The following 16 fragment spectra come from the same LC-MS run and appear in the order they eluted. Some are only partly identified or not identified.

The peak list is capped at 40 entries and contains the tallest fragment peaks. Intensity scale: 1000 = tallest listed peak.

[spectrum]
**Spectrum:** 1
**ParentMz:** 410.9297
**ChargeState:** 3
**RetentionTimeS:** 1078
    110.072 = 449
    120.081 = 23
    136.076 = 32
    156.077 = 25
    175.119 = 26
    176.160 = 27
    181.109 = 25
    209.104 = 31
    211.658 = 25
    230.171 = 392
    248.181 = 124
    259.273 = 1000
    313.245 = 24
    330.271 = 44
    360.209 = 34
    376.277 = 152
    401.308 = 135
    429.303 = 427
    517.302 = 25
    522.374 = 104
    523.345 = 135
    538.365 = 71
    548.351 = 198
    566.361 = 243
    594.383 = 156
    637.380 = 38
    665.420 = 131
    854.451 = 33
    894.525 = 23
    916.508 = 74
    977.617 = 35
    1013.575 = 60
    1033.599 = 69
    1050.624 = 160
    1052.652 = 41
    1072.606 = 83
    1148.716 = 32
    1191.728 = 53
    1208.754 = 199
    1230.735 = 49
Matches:
  K(+229.16)AHAAFK(+229.16) (prob. 0.85)
  none of these (prob. 0.15)
Chemical formula: C52[13C]8H97N13[15N]2O12
Explained intensity: 52%
Ions assigned:
  110.07 imm H
  120.08 imm F
  181.11 internal AH-CO
  209.10 internal AH
  230.17 tag ion
  330.27 a1
  376.28 y1
  401.31 a2
  429.30 b2
  523.35 y2
  538.37 a3
  548.35 b3-H2O
  566.36 b3
  594.38 y3
  665.42 y4

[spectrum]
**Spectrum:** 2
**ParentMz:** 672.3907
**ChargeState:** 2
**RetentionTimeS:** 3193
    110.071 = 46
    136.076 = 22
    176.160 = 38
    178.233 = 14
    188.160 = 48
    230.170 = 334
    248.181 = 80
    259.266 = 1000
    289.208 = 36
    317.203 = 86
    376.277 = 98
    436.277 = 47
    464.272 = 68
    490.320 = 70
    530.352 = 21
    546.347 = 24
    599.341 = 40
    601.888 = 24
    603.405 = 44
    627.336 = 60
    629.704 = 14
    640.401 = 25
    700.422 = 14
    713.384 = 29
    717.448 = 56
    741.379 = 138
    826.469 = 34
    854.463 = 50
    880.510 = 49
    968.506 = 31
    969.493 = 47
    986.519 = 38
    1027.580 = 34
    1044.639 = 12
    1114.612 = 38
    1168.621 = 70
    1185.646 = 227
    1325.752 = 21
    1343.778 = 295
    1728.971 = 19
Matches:
  (+229.16)-SFYNLNK(+229.16) (prob. 0.99)
Chemical formula: C57[13C]8H100N12[15N]2O16
Explained intensity: 48%
Ions assigned:
  136.08 imm Y
  230.17 tag ion
  289.21 a1
  317.20 b1
  376.28 y1
  436.28 a2
  464.27 b2
  490.32 y2
  599.34 a3
  603.41 y3
  627.34 b3
  700.42 y4-NH3
  713.38 a4
  717.45 y4
  741.38 b4
  826.47 a5
  854.46 b5
  880.51 y5
  968.51 b6
  1027.58 y6
  1343.78 precursor

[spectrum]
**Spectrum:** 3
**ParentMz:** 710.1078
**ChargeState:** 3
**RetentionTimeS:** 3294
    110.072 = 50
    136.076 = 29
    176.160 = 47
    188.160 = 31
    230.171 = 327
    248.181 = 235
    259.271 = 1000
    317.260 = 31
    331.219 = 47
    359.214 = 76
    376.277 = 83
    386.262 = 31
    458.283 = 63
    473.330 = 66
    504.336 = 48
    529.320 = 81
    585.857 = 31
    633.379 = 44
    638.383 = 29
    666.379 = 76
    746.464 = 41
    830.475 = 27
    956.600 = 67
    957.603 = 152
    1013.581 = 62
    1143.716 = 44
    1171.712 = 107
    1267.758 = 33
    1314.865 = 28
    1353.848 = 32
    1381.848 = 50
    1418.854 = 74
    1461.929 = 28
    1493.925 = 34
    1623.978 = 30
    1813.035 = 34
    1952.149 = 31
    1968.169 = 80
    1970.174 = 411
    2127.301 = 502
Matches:
  (+229.16)-EVAHFK(+229.16)PIIEQK(+229.16) selected as M+2 (prob. 0.99)
Chemical formula: C91[13C]12H167N20[15N]3O24
Explained intensity: 30%
Ions assigned:
  110.07 imm H
  230.17 tag ion
  331.22 a1
  359.21 b1
  376.28 y1
  458.28 b2
  504.34 y2
  529.32 b3
  585.86 b6++
  633.38 y3
  638.38 a4
  666.38 b4
  746.46 y4
  956.60 y6
  957.60 y6 13C
  1267.76 b7
  1493.93 b9

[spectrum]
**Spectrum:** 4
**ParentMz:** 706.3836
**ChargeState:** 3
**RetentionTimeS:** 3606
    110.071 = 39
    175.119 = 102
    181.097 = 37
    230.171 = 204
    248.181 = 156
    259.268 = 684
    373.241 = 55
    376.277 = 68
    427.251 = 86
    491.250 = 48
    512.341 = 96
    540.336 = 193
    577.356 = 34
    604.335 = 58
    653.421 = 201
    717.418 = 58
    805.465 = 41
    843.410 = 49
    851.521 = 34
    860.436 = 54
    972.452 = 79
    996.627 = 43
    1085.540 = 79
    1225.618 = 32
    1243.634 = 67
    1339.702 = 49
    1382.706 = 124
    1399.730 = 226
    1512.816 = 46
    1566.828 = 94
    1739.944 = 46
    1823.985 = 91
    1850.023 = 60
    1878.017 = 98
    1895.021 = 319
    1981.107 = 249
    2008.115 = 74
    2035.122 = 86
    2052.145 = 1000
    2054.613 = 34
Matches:
  (+229.16)-M(+15.99)NLIPTVIEQTNRGER selected as M+1 (prob. 0.90)
Chemical formula: C86[13C]4H155N26[15N]O29S
Explained intensity: 33%
Ions assigned:
  175.12 y1
  181.10 y3++
  230.17 tag ion
  427.25 b2-CH4SO
  491.25 b2
  540.34 b3-CH4SO
  604.34 b3
  653.42 b4-CH4SO
  717.42 b4
  843.41 y7-NH3
  851.52 b6-CH4SO
  860.44 y7
  972.45 y8-NH3
  1085.54 y9-NH3
  1382.71 y12-NH3
  1399.73 y12
  1512.82 y13
  1739.94 y15

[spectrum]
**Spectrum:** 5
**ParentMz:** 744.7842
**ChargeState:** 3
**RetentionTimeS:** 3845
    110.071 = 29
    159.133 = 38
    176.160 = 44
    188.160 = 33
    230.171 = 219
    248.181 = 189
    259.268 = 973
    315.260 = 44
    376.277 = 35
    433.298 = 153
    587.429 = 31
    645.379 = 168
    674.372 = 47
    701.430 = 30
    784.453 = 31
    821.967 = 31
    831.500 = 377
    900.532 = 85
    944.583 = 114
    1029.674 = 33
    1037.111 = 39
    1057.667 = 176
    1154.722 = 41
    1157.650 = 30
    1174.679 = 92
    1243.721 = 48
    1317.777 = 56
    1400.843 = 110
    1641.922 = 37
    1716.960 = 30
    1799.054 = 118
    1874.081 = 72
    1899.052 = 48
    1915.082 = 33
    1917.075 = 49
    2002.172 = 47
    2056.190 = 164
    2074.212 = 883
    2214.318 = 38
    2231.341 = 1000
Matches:
  (+229.16)-K(+229.16)EDILPYLRPDGK(+229.16) selected as M+1 (prob. 0.99)
Chemical formula: C94[13C]12H174N21[15N]3O27
Explained intensity: 48%
Ions assigned:
  230.17 tag ion
  376.28 y1
  433.30 y2
  587.43 b1
  645.38 y4
  784.45 y5-NH3
  831.50 b3
  944.58 b4
  1029.67 a5
  1057.67 b5
  1154.72 b6
  1157.65 y8-NH3
  1174.68 y8
  1317.78 b7
  1400.84 y10
  1799.05 b11
  2231.34 precursor

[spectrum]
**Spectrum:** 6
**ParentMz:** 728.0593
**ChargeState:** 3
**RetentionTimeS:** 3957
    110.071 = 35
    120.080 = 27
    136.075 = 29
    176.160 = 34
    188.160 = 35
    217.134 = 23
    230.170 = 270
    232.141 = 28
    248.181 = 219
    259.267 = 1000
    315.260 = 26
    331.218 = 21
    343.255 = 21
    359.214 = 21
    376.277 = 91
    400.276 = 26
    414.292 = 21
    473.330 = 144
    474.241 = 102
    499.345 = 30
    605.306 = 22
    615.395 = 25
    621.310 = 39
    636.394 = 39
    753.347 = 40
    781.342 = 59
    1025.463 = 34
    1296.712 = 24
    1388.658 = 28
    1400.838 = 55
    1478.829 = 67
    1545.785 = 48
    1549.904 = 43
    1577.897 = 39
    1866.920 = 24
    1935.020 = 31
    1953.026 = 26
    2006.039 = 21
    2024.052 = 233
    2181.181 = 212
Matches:
  (+229.16)-EDFC(+57.02)PFYK(+229.16)YPK(+229.16) selected as M+1 (prob. 0.99)
Chemical formula: C96[13C]12H156N17[15N]3O25S
Explained intensity: 37%
Ions assigned:
  120.08 imm F
  136.08 imm Y
  230.17 tag ion
  331.22 a1
  359.21 b1
  376.28 y1
  473.33 y2
  474.24 b2
  621.31 b3
  636.39 y3
  753.35 a4
  781.34 b4
  1025.46 b6
  1400.84 y7
  1545.79 b8
  2181.18 precursor

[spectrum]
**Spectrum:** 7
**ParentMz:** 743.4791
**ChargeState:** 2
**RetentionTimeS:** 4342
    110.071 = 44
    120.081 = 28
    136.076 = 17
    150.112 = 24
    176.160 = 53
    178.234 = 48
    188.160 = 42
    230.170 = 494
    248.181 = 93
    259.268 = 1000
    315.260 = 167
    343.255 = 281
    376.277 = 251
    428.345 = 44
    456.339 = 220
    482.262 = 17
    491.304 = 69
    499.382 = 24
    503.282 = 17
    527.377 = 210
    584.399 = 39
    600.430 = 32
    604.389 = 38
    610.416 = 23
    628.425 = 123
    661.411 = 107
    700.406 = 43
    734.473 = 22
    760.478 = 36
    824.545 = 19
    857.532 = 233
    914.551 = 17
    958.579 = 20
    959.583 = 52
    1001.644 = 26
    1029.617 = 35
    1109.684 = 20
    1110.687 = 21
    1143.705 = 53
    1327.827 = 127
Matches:
  (+229.16)-LLATPVGLDK(+229.16) selected as M+1 (prob. 0.99)
Chemical formula: C63[13C]8H123N13[15N]2O18
Explained intensity: 60%
Ions assigned:
  230.17 tag ion
  315.26 a1
  343.26 b1
  376.28 y1
  428.35 a2
  456.34 b2
  482.26 internal PVGLD
  491.30 y2
  499.38 a3
  527.38 b3
  600.43 a4
  604.39 y3
  610.42 b4-H2O
  628.43 b4
  661.41 y4
  760.48 y5
  824.55 b6
  857.53 y6
  958.58 y7
  959.58 y7 13C
  1029.62 y8
  1109.68 b9
  1110.69 b9 13C

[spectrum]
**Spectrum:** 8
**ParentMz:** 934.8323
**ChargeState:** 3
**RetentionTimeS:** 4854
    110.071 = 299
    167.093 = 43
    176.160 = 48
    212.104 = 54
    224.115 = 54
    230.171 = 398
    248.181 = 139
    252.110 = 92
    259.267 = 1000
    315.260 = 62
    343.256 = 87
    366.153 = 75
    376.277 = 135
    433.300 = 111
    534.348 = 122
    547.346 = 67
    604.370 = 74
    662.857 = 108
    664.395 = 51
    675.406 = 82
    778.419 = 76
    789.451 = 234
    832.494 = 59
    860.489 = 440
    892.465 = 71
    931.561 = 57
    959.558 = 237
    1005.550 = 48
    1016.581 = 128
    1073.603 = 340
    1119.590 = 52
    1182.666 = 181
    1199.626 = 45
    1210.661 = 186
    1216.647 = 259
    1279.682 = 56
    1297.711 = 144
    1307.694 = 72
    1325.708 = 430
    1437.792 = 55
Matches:
  (+229.16)-IGFGANAVGGHNLFPNLNDETGK(+229.16) selected as M+2 (prob. 0.99)
Chemical formula: C119[13C]8H196N32[15N]2O37
Explained intensity: 68%
Ions assigned:
  110.07 imm H
  212.10 internal PN
  224.12 internal HN-CO
  230.17 tag ion
  252.11 internal HN
  315.26 a1
  343.26 b1
  366.15 internal GGHN
  376.28 y1
  433.30 y2
  534.35 y3
  547.35 b3
  604.37 b4
  662.86 b12++
  675.41 b5
  778.42 y5
  789.45 b6
  832.49 a7
  860.49 b7
  892.47 y6
  931.56 a8
  959.56 b8
  1005.55 y7
  1016.58 b9
  1073.60 b10
  1119.59 y8
  1182.67 a11
  1199.63 y9-NH3
  1210.66 b11
  1216.65 y9
  1437.79 b13

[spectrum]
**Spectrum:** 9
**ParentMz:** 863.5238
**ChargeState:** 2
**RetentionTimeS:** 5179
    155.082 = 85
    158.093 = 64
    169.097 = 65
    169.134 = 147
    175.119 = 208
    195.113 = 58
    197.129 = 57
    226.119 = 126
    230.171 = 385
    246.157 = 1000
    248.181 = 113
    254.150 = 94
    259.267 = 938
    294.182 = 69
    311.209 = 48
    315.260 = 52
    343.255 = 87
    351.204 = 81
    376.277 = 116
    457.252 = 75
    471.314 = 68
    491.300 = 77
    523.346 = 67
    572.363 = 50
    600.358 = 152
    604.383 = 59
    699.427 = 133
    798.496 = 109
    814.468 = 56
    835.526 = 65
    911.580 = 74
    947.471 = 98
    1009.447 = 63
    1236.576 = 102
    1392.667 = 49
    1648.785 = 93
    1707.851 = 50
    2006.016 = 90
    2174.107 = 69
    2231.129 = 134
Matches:
  (+229.16)-LQEVVLYQFK(+229.16) selected as M+1 (prob. 0.99)
Chemical formula: C77[13C]8H135N15[15N]2O20
Explained intensity: 24%
Ions assigned:
  230.17 tag ion
  315.26 a1
  343.26 b1
  376.28 y1
  471.31 b2
  523.35 y2
  572.36 a3
  600.36 b3
  699.43 b4
  798.50 b5
  814.47 y4
  911.58 b6

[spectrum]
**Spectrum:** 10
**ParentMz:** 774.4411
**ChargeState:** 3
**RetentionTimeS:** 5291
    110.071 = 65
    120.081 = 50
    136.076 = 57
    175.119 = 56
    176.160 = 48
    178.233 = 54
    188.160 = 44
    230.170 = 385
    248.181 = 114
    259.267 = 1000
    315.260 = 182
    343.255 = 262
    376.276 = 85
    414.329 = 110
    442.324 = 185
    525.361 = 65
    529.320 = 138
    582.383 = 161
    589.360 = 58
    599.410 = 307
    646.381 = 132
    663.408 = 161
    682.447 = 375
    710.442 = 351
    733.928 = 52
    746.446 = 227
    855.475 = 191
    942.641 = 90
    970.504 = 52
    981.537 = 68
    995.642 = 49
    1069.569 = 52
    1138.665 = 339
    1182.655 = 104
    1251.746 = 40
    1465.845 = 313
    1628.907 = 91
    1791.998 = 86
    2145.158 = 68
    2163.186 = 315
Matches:
  (+229.16)-LADK(+229.16)HDIVDYILQYR selected as M+1 (prob. 0.99)
Chemical formula: C101[13C]8H172N24[15N]2O29
Explained intensity: 37%
Ions assigned:
  110.07 imm H
  136.08 imm Y
  175.12 y1
  230.17 tag ion
  315.26 a1
  343.26 b1
  529.32 b3
  855.48 y6
  970.50 y7
  1069.57 y8
  1138.67 b6
  1182.66 y9
  1251.75 b7
  1465.85 b9
  1628.91 b10
  1792.00 y12

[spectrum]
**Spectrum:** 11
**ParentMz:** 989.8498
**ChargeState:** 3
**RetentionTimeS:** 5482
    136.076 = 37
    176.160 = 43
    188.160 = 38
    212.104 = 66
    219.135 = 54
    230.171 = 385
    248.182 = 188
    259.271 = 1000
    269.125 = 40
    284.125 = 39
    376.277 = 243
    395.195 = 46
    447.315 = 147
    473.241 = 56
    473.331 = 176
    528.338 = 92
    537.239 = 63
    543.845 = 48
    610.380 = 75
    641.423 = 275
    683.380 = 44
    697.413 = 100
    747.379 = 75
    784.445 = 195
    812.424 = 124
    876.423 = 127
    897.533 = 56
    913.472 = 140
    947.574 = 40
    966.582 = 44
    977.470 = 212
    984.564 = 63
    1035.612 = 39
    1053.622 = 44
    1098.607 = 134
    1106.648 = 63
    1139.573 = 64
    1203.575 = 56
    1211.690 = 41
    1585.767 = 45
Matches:
  (+229.16)-M(+15.99)C(+57.02)PIETPEGPN(+0.98)IGLINSLSSYAK(+229.16) selected as M+1 (prob. 0.75)
  (+229.16)-M(+15.99)C(+57.02)PIETPEGPNIGLINSLSSYAK(+229.16) selected as M+2 (prob. 0.15)
The 1 Da shift has two readings: isotope or deamidation.
Ions assigned (top candidate):
  136.08 imm Y
  230.17 tag ion
  284.13 internal PEG
  376.28 y1
  447.32 y2
  473.24 b2-CH4SO
  537.24 b2
  610.38 y3
  683.38 b4-CH4SO
  697.41 y4
  747.38 b4
  784.45 y5
  812.42 b5-CH4SO
  876.42 b5
  897.53 y6
  913.47 b6-CH4SO
  977.47 b6
  984.56 y7
  1098.61 y8
  1139.57 b8-CH4SO
  1203.58 b8
  1211.69 y9
  1585.77 b12

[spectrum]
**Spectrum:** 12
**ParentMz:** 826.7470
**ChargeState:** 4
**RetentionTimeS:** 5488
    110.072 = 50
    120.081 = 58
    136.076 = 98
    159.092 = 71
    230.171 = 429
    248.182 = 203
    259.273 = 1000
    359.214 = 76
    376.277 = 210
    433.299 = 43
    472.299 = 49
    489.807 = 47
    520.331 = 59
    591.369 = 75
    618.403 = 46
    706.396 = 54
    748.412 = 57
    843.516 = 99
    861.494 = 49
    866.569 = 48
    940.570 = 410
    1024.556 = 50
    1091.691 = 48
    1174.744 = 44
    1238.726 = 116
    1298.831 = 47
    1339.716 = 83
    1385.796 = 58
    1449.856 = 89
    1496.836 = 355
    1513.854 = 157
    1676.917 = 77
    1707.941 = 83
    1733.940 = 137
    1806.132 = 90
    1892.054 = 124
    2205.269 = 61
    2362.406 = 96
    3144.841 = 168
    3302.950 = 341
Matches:
  (+229.16)-ELFELYK(+229.16)DPNLAIK(+229.16)PPQLEK(+229.16) selected as M+2 (prob. 0.99)
Chemical formula: C144[13C]16H257N29[15N]4O40
Explained intensity: 46%
Ions assigned:
  120.08 imm F
  136.08 imm Y
  230.17 tag ion
  359.21 b1
  376.28 y1
  472.30 b2
  591.37 a3
  618.40 y3
  748.41 b4
  843.52 y5
  861.49 b5
  866.57 internal PNLAIK(+229.16)
  940.57 y6
  1024.56 b6
  1496.84 b8
  1707.94 b10
  1806.13 y12
  1892.05 b12
  2362.41 b14

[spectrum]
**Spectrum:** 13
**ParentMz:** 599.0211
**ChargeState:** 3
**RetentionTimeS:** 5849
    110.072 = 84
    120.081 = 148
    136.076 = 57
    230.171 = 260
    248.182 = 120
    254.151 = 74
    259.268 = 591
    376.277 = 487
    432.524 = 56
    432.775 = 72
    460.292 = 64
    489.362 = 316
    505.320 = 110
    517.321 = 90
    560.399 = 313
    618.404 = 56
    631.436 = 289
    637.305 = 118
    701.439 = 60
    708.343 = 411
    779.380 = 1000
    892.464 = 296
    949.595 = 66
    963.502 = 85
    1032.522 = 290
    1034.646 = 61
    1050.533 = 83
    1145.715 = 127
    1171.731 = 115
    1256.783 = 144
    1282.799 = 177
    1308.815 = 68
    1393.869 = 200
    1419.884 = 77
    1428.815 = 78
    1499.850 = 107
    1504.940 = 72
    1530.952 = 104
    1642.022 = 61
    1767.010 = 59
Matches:
  (+229.16)-DYEAALASLAALK(+229.16) selected as M+1 (prob. 0.99)
Chemical formula: C76[13C]8H138N16[15N]2O24
Explained intensity: 57%
Ions assigned:
  136.08 imm Y
  230.17 tag ion
  376.28 y1
  489.36 y2
  560.40 y3
  631.44 y4
  637.31 b3
  708.34 b4
  779.38 b5
  892.46 b6
  963.50 b7
  1032.52 b8-H2O
  1050.53 b8

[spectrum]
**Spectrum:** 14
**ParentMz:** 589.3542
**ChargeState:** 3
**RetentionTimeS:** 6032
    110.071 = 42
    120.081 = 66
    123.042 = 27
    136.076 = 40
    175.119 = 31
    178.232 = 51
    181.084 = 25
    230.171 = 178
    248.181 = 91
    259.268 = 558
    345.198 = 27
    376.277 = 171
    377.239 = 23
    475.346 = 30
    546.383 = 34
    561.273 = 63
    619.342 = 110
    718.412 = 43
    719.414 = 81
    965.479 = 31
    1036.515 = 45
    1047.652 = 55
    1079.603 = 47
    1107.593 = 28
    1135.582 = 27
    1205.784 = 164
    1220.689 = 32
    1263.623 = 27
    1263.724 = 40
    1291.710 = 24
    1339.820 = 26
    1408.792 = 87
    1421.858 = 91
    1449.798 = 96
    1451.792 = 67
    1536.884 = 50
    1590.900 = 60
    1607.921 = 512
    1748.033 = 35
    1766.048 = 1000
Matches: no confident match

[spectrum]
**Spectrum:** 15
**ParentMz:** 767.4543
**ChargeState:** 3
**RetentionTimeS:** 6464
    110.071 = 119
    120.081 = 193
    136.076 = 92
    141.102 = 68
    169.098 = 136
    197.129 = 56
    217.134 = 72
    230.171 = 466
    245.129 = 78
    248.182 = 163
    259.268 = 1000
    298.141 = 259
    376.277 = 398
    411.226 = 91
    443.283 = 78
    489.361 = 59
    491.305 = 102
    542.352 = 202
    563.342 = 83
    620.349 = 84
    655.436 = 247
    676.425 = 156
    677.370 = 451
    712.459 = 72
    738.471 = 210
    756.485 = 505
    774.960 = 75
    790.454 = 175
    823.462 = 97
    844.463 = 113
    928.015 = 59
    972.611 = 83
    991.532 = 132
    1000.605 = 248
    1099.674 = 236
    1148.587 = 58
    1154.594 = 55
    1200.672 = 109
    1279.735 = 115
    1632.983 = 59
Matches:
  (+229.16)-VNVLTPFVPAELIGEDK(+229.16) selected as M+1 (prob. 0.99)
Chemical formula: C101[13C]8H177N21[15N]2O30
Explained intensity: 64%
Ions assigned:
  120.08 imm F
  141.10 internal PA-CO
  169.10 internal PA
  197.13 internal VP
  217.13 internal PF-CO
  230.17 tag ion
  245.13 internal PF
  298.14 internal PAE
  376.28 y1
  411.23 internal PAEL
  443.28 b2
  491.31 y2
  542.35 b3
  620.35 y3
  655.44 b4
  677.37 y4
  738.47 b5-H2O
  756.49 b5
  790.45 y5
  972.61 a7
  1000.61 b7
  1099.67 b8
  1200.67 y9

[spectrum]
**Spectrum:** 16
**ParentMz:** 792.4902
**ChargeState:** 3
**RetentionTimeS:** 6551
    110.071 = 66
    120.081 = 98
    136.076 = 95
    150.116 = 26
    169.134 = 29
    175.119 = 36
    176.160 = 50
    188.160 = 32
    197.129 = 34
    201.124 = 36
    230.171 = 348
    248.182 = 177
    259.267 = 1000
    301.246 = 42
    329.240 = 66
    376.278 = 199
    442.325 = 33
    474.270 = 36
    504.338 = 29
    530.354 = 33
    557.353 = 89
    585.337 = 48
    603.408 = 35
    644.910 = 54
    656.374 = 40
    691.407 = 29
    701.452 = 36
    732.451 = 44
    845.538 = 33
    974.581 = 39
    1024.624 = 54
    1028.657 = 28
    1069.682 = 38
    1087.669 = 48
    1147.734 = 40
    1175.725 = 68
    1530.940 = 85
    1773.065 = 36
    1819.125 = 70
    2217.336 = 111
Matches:
  (+229.16)-VLN(+0.98)NK(+229.16)FLIELENLK(+229.16) (prob. 0.98)
Chemical formula: C102[13C]12H190N21[15N]3O29
Explained intensity: 43%
Ions assigned:
  120.08 imm F
  230.17 tag ion
  301.25 a1
  329.24 b1
  376.28 y1
  442.33 b2
  557.35 b3
  603.41 y3
  644.91 b7++
  701.45 b8++
  732.45 y4
  845.54 y5
  974.58 y6
  1028.66 b5
  1087.67 y7
  1147.73 a6
  1175.73 b6
  1530.94 b9
  1773.07 b11
  1819.13 y11

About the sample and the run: This one is from Bacillus subtilis PY79. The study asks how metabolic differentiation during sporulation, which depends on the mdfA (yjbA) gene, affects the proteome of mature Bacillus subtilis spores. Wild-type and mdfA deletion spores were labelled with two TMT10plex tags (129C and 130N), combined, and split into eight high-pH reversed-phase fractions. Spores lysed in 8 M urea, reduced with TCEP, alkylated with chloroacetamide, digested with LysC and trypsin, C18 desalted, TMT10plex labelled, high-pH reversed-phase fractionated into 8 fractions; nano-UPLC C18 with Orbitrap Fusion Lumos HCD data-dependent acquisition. Experimental condition: strain: PY79; material: mature spores; extract: high pH reversed-phase peptide fraction; fraction: 6. Digested with trypsin.